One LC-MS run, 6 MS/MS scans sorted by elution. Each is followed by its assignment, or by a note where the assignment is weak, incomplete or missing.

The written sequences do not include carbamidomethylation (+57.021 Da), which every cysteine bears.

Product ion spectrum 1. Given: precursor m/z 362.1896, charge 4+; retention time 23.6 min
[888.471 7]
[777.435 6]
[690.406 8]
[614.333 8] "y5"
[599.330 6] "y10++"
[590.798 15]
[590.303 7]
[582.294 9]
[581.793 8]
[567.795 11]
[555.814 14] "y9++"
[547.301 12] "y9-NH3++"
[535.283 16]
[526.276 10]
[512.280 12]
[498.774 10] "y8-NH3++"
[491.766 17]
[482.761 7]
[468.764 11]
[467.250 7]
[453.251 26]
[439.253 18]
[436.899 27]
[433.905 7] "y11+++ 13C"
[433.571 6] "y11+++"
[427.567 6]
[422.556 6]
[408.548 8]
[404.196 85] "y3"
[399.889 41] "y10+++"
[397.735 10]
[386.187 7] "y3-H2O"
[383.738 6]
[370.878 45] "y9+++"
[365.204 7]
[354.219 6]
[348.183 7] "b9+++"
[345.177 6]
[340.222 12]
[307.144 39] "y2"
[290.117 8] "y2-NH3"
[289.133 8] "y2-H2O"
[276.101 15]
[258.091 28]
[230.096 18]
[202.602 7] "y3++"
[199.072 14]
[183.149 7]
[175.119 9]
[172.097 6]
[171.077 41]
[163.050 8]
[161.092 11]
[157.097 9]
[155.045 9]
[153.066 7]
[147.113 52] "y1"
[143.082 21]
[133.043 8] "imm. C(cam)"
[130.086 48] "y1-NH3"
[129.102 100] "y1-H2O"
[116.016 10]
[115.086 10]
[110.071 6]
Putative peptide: M(+15.99)TSPSRRPIPCK
Confidence in the match: firm

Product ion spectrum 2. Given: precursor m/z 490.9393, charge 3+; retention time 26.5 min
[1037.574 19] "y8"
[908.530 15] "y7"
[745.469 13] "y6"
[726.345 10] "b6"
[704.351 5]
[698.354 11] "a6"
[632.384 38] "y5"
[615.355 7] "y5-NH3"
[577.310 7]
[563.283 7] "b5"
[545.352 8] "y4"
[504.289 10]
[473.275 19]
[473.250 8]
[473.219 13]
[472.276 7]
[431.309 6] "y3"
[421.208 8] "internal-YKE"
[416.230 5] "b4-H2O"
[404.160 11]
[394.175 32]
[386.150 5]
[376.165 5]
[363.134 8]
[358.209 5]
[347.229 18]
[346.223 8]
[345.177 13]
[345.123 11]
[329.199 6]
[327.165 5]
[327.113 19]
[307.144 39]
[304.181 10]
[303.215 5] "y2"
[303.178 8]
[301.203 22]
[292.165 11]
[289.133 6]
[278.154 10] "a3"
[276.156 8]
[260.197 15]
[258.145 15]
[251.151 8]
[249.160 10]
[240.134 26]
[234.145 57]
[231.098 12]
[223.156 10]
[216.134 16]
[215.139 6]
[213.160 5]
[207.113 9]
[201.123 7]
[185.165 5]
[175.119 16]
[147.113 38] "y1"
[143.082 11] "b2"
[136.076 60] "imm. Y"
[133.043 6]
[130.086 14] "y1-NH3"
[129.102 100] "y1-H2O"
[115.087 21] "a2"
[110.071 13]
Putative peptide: AAYKEYISNKRK
Confidence in the match: firm

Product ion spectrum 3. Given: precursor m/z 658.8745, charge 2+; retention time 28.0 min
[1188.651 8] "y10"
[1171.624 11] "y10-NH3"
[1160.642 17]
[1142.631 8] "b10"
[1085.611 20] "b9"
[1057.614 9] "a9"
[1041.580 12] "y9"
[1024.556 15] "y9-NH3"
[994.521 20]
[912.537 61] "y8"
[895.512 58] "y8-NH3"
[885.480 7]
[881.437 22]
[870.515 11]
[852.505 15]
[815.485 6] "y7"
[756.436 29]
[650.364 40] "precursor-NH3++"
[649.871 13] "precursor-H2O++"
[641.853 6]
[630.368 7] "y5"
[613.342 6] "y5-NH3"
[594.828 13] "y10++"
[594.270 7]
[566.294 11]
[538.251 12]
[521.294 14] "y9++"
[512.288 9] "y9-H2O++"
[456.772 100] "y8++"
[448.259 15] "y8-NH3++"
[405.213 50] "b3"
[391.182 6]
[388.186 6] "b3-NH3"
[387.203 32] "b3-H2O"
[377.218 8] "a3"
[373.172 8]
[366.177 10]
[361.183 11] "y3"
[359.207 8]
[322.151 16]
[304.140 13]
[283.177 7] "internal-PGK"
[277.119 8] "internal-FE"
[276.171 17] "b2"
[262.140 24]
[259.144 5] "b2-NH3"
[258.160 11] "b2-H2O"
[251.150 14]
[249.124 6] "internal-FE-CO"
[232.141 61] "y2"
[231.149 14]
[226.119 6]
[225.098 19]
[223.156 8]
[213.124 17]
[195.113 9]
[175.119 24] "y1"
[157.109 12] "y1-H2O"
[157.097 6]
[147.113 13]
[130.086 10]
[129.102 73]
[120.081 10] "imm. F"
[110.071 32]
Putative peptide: KFEPGKLREGR
Confidence in the match: firm

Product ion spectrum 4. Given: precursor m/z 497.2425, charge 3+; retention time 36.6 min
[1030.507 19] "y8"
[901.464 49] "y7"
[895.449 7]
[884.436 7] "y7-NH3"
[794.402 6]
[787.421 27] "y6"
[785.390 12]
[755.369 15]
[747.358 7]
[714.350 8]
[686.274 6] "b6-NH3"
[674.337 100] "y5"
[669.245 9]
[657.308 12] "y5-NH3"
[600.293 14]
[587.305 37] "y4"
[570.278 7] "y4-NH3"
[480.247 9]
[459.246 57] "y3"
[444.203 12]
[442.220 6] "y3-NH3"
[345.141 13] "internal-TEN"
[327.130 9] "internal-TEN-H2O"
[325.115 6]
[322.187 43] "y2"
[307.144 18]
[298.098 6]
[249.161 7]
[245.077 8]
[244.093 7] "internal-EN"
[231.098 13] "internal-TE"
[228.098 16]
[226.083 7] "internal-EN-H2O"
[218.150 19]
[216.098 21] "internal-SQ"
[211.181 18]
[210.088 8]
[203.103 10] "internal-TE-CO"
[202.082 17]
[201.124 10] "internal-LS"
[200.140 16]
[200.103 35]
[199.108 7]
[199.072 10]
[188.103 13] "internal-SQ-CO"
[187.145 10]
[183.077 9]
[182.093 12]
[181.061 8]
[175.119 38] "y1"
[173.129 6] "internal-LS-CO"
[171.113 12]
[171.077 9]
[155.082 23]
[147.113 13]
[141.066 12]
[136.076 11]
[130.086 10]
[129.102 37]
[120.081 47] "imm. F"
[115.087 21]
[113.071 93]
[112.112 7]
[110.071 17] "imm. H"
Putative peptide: RSN(+0.98)TENLSQHFR
Confidence in the match: fair
Lower-ranked matches: R(+0.98)SNTENLSQHFR [speculative]
Localization is not certain.

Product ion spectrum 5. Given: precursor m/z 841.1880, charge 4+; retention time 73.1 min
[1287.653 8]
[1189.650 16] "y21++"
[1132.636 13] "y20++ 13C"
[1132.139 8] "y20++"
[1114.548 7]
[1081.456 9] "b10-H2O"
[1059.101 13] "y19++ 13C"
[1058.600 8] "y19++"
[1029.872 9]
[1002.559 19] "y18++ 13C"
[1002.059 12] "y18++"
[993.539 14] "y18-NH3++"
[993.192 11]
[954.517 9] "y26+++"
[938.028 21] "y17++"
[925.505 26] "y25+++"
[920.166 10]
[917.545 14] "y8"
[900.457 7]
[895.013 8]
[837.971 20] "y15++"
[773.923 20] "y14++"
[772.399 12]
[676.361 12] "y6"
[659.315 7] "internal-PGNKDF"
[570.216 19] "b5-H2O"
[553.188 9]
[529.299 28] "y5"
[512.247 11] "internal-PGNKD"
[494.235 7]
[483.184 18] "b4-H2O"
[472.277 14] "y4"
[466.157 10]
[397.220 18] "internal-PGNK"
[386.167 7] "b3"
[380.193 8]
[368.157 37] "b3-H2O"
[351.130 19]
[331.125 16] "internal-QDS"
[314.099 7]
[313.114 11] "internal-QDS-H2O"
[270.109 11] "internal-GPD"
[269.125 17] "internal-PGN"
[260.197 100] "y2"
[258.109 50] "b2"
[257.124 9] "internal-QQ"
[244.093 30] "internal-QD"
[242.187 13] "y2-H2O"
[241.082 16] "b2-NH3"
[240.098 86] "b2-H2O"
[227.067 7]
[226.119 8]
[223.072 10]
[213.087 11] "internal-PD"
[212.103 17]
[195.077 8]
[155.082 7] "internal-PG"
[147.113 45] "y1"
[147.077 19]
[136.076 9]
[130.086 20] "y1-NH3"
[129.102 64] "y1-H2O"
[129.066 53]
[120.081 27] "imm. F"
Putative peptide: EQQDSPGNKDFLQSLKGFPRGDKLFGPDLK
Confidence in the match: firm

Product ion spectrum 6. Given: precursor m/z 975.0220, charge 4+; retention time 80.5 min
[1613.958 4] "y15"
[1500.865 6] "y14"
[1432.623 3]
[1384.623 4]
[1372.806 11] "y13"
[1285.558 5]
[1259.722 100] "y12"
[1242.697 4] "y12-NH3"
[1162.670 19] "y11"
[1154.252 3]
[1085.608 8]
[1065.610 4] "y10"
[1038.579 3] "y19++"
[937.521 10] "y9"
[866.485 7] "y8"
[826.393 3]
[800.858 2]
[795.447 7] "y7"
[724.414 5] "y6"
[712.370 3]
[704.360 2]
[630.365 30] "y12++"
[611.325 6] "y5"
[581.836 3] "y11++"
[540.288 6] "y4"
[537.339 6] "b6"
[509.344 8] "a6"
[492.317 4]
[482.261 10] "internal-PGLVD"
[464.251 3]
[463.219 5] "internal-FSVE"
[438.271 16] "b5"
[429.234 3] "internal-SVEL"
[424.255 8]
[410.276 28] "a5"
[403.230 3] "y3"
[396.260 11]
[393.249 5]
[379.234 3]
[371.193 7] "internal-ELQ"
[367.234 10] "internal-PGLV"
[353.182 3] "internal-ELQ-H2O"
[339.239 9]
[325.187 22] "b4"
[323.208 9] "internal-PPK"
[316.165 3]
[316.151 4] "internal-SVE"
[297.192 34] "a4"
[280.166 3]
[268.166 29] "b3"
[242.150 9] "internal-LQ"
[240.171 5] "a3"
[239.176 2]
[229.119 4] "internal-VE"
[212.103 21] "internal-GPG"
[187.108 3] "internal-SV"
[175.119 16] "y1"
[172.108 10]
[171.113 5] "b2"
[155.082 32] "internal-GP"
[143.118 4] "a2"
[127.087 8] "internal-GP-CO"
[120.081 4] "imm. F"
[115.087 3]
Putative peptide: LGPGLVDAAQARPSDNCVFSVELQLPPKAAALAHLDR
Confidence in the match: firm

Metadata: Sample origin: Homo sapiens. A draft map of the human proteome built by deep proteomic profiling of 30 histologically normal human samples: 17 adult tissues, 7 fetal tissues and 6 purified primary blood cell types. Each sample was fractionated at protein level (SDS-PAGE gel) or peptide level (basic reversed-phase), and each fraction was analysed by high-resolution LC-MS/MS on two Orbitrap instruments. Recorded for this sample: clinical group: histologically normal; time: adult; material: rectum; extract: basic reversed-phase peptide fractionation; method: basic reversed-phase fractionation, LTQ Orbitrap Elite; fraction: 02. The digestion used trypsin. The spectra were recorded with HCD fragmentation.